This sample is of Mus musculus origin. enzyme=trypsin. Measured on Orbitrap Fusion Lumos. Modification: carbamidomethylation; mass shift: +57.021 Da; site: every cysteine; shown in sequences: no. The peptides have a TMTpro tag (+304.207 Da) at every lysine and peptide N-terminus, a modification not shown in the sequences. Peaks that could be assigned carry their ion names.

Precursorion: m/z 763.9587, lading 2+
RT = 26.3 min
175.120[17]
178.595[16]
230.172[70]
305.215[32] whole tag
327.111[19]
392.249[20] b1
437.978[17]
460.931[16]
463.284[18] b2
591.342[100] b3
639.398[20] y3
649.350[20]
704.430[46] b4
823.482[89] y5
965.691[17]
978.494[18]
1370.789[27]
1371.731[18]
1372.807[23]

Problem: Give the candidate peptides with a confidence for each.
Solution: SAQLPSTSK
Match probability: 0.98
Alternative assignments: none

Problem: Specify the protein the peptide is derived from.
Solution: E3 ubiquitin-protein ligase TRIP12 (Trip12, G5E870), residues 124 to 132.

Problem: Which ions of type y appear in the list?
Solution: y3 and y5.